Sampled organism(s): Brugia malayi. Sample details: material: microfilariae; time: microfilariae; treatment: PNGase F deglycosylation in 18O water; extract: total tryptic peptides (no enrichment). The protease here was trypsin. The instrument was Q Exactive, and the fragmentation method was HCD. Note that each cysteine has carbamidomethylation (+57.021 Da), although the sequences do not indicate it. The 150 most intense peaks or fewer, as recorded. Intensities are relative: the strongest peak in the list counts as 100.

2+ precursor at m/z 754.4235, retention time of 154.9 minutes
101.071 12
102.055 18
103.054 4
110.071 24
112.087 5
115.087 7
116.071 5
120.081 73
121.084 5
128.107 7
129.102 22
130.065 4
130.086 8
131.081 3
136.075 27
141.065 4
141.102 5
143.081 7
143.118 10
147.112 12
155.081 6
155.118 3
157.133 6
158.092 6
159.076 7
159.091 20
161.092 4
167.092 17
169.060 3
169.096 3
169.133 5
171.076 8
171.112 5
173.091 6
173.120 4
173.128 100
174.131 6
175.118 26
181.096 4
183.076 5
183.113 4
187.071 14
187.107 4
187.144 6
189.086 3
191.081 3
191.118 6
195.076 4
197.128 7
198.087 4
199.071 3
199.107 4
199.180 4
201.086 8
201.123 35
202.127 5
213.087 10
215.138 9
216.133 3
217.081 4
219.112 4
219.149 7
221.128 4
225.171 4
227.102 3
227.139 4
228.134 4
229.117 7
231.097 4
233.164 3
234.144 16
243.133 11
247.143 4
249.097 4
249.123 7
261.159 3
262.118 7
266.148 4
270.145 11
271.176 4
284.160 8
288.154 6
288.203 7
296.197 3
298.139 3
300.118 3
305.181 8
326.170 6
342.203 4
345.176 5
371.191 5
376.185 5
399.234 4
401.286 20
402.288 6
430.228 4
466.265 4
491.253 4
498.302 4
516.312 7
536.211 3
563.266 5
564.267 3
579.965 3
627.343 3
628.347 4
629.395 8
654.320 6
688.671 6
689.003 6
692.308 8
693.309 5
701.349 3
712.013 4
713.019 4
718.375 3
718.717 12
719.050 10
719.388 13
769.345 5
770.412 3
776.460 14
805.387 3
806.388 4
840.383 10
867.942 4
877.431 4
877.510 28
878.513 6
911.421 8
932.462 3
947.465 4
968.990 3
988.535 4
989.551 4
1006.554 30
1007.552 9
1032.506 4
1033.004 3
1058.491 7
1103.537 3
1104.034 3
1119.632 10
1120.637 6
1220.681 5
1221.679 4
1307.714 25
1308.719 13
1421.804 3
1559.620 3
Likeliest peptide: TVSTLETFLDLLR [0.99]
PTMs: none; Chemical formula: C68H114N16O22; Calculated monoisotopic mass: 1506.8294 Da; Intensity explained: 50%; Taxon: Brugia malayi; Precursor neutral mass: 1506.832 Da
Peak labels:
* 173.13 = a2+
* 120.08 = imm(F)
* 201.12 = b2+
* 1006.55 = y8+
* 877.51 = y7+
* 175.12 = y1+
* 1307.71 = y11+
* 401.29 = y3+
* 102.06 = imm(E)
* 776.46 = y6+
* 1308.72 = y11+ isotope
* 270.15 = b3-H2O+
* 243.13 = internal-LE
* 1119.63 = y9+
* 213.09 = internal-ET-H2O
* 215.14 = internal-TL
* 1007.55 = y8+ isotope
* 629.40 = y5+
* 171.08 = internal-ST-H2O
* 516.31 = y4+
* 197.13 = internal-TL-H2O
* 288.20 = y2+
* 229.12 = internal-LD
* 249.12 = internal-TF
* 288.15 = b3+
* 158.09 = y1-NH3+
* 1120.64 = y9+ isotope
* 187.14 = internal-TL-CO
* 174.13 = a2+ isotope
* 878.51 = y7+ isotope
* 402.29 = y3+ isotope
* 371.19 = b4-H2O+
* 376.19 = internal-FLD
* 202.13 = b2+ isotope
* 121.08 = imm(F) isotope
* 112.09 = imm(R-NH3)
* 1220.68 = y10+
* 988.54 = y8-H2O+
* 183.11 = b2-H2O+
* 187.11 = internal-VS
* 161.09 = internal-ST-CO
* 498.30 = y4-H2O+
* 342.20 = internal-LDL
* 231.10 = internal-ET
* 221.13 = internal-TF-CO
* 1221.68 = y10+ isotope
* 271.18 = y2-NH3+
* 233.16 = internal-FL-CO
* 261.16 = internal-FL
* 169.10 = internal-VS-H2O
* 189.09 = internal-ST